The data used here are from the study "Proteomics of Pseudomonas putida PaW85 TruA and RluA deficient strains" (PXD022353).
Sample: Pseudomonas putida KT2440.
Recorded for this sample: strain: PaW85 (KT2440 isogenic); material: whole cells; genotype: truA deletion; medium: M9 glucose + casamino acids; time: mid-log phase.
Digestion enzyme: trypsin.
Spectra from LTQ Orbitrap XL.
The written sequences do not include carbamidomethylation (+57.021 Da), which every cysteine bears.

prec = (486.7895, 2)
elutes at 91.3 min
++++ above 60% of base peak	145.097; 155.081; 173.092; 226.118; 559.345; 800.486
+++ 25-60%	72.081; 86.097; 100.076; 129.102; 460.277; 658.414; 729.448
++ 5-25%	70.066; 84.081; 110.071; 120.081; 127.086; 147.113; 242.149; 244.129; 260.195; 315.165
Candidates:
  ATAAVVAELK, very strong
PTMs: none | Elemental formula: C43H77N11O14 | Monoisotopic mass: 971.5651 Da | Precursor mass error: -0.7 ppm | Backbone bonds with an ion: 7 of 9 | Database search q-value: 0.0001 | Source protein: Chaperonin GroEL (groEL, Q88N55) | Residues: 123-132 | Species: Pseudomonas putida | Order not fixed by the main ion series: A1-T2, A7-E8
Identified fragments: Imm-V (72.081); Imm-K-17 (84.081); Imm-L/I (86.097); y1-18 (129.102); a2 (145.097); y1 (147.113); b2-18 (155.081); b2 (173.092); b3-18 (226.118); internal AAV (242.149); b3 (244.129); y2 (260.195); b4 (315.165); y4 (460.277); y5 (559.345); y6 (658.414); y7 (729.448); y8 (800.486)